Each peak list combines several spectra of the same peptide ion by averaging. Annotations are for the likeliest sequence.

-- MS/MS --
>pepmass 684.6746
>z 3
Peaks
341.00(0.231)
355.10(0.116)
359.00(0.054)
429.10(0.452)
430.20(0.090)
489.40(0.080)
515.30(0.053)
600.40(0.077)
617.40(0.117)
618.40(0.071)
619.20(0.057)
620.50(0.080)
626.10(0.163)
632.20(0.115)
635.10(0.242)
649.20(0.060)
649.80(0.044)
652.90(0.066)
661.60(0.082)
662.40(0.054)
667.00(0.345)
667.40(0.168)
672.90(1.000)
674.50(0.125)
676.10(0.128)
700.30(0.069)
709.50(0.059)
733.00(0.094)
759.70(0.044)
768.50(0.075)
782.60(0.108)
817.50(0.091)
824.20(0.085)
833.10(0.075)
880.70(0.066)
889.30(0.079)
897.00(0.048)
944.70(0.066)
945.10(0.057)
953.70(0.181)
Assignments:
489.40: y4+
617.40: y5+ +Q
817.50: y7+ +SL
733.00: y13++
768.50: y14++ +A
897.00: y16++ +QE
632.20: y17+++ +T
782.60: b15++
953.70: b18++ +TLQ
600.40: y5-NH3+
515.30: b10-H2O++
652.90: b13-H2O++
709.50: b14-H2O++
Proposed peptide: SATQEASEKDSTSLQTLQK, confident
Modified residues: none; Explained intensity: 22%; Cleavages seen: 8 of 18; Stretches of unproven order: S1-A2, Q4-E5, S7-T12, S13-L14, T16-Q18

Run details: Origin (species): Schizosaccharomyces pombe. Spectra were acquired by CID fragmentation. Fragment masses are of low resolution, good to about 0.5 m/z.